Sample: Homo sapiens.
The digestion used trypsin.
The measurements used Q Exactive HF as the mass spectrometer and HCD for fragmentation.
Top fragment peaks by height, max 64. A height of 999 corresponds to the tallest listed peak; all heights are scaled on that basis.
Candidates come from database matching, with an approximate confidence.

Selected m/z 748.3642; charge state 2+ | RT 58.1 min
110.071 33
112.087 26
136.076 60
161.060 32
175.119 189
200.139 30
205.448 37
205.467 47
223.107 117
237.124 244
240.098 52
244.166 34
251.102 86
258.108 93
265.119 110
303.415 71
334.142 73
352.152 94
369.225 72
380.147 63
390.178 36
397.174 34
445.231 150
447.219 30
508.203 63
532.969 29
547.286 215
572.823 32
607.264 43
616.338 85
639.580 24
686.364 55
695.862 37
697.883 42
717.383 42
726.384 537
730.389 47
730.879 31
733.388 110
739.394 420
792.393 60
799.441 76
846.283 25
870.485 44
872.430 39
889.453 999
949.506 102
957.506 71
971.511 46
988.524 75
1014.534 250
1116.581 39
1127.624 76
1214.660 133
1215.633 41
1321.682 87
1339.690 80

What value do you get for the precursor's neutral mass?
Neutral mass: 1494.714 Da; formula: (m/z − 1.00728) × 2.

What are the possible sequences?
SYEQVPPQGFTSR
How sure: 0.99
Close rivals: none close

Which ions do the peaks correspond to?
immonium R-NH3 = 112.09; immonium Y = 136.08; y1+ = 175.12; a2+ = 223.11; b2+ = 251.10; a3+ = 352.15; b3+ = 380.15; y8++ = 445.23; b4+ = 508.20; b5+ = 607.26; y7+ = 792.39; y8-NH3+ = 872.43; y8+ = 889.45; y9-NH3+ = 971.51; y9+ = 988.52; y10+ = 1116.58

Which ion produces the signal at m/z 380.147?
mz=380.147; ion=b3+; description=the first 3 residues (SYE), charge 1+